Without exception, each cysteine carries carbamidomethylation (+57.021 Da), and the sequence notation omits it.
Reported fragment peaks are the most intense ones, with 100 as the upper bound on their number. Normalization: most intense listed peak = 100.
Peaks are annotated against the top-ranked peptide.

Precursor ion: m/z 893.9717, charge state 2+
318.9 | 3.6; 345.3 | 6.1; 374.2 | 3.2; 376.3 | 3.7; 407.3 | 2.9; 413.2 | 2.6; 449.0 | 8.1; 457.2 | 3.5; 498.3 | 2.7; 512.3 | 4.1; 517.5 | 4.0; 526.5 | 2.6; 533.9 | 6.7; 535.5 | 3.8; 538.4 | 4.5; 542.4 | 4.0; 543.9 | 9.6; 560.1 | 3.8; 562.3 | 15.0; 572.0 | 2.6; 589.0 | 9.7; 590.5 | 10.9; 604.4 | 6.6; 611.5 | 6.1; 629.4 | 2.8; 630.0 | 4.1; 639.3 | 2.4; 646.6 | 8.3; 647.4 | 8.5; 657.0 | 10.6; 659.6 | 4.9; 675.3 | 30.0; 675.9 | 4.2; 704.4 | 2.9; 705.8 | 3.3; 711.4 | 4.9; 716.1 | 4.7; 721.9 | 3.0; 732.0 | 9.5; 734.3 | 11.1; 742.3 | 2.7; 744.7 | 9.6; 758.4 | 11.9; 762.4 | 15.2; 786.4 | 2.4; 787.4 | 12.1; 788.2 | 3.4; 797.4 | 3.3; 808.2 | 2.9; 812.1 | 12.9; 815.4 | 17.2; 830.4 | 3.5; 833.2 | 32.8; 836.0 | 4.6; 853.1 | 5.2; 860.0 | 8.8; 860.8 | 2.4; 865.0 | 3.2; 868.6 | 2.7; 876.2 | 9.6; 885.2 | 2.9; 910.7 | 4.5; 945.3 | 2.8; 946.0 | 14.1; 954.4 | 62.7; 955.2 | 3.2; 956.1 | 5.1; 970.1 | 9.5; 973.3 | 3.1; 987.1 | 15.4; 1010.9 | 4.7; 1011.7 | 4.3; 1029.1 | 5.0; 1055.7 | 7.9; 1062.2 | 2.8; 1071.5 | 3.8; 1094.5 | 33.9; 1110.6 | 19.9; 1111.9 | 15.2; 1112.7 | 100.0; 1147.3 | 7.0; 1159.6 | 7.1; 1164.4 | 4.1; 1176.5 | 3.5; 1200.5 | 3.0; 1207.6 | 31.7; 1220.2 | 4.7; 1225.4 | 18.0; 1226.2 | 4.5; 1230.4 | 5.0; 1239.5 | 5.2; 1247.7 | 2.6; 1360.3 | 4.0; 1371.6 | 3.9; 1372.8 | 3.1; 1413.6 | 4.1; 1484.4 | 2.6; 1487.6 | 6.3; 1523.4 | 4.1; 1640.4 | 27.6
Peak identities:
345.3 y3
758.4 y7
954.4 y9
1112.7 y11
1225.4 y12
449.0 b4
562.3 b5
675.3 b6
732.0 b7
833.2 b8
1371.6 b13
512.3 y5-H2O
1207.6 y12-H2O
543.9 b5-H2O
657.0 b6-H2O
815.4 b8-H2O
1110.6 b11-H2O
1239.5 b12-H2O
647.4 a6
704.4 a7
955.2 y9 isotope
1226.2 y12 isotope
Sequence: DGEM(+15.99)IIGTPVVENAVVK (0.99)
Mods: oxidation on M4
Chemical formula: C77H131N19O27S
Matched intensity: 47%
Bond coverage: 8 of 16
Precursor neutral mass: 1785.929 Da
Residues whose order the peaks leave open: D1-M4, P9-V10, V11-N13, V15-K17

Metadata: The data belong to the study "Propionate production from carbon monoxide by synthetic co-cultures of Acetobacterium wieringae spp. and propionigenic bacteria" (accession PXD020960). The study covers Acetobacterium wieringae and Anaerotignum neopropionicum DSM 3847. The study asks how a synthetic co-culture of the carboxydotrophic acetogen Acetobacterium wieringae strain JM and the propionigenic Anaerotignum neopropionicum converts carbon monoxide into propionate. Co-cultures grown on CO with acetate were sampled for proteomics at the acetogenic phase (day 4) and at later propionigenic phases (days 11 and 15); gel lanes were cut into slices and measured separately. Sample details: strain: Acetobacterium wieringae strain JM + Anaerotignum neopropionicum DSM 3847; material: cell pellet; treatment: carbon monoxide with 20 mM acetate; medium: basal medium with 1 mM formate, 0.1 g/L yeast extract, 20 mM acetate, CO/N2/CO2 (50:30:20) headspace; time: day 15; extract: SDS lysate, in-gel trypsin digest; fraction: gel slice 4. Digestion enzyme: trypsin. Fragment spectra were generated by CID and measured on LTQ Orbitrap. The fragment scans are low resolution (about ±0.5 m/z).